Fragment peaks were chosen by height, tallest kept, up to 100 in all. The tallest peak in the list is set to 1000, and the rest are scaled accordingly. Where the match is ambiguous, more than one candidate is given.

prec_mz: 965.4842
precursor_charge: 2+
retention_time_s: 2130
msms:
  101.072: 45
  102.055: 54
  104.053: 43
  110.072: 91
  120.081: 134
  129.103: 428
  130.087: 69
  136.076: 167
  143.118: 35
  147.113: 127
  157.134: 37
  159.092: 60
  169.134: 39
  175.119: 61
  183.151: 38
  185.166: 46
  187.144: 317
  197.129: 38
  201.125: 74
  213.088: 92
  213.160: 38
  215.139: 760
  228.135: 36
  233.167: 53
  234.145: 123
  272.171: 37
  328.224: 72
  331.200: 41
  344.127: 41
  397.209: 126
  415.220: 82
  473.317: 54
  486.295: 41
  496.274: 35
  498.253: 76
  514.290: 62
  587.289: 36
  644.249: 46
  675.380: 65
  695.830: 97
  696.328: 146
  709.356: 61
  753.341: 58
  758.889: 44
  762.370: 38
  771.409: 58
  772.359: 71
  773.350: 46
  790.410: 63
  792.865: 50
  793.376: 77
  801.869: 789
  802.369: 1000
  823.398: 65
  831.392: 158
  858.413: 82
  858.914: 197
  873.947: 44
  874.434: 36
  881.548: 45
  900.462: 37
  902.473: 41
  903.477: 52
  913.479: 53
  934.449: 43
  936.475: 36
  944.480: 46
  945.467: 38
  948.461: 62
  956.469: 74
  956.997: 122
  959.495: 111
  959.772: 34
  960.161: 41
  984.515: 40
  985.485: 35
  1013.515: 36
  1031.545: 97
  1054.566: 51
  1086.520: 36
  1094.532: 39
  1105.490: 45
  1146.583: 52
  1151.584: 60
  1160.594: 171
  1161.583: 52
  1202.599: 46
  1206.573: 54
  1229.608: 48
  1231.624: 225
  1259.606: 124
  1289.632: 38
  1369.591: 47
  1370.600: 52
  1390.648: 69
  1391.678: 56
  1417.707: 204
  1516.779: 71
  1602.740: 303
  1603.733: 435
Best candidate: TLIPDMGGWKGFETYSK
Confidence: very high, 99%
Mods: none
Elemental formula: C89H132N20O26S
Theoretical neutral mass: 1928.9342 Da
Explained intensity: 60%
Backbone bonds with an ion: 12 of 16
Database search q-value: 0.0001
Fragment ions:
E immonium: 102.055
M immonium: 104.053
F immonium: 120.081
y1-H2O: 129.103
y1-NH3: 130.087
Y immonium: 136.076
y1: 147.113
W immonium: 159.092
a2: 187.144
b2-H2O: 197.129
b2: 215.139
y2: 234.145
b3: 328.224
int PDM: 344.127
y3: 397.209
y4: 498.253
int PDMGGW: 644.249
y12++: 695.830
y12++ isotope: 696.328
y13++: 753.341
y14-H2O++: 792.865
y14++: 801.869
y14++ isotope: 802.369
y7: 831.392
y15++: 858.413
parent-H2O++: 956.469
y8: 959.495
y10: 1202.599
y11: 1259.606
y12: 1390.648
y14: 1602.740
y14 isotope: 1603.733
Another precursor seems to contribute: ALTEVWAEQLDSDLGRK (2+), giving b4 415.220, y4 473.317, b5 514.290, y6 675.380, b7 771.409, y7 790.410, y9 1031.545, y10 1160.594, y11 1231.624, y12 1417.707, y13 1516.779

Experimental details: Species listed for the study: Nitratidesulfovibrio vulgaris str. Hildenborough and Methanococcus maripaludis S2. Sample conditions: treatment: monoculture; material: whole cells; medium: CCMA medium, anaerobic, 37 °C; time: stationary phase. Protease: trypsin. The mass spectrometer used was Orbitrap Exploris 480, with HCD as the fragmentation method.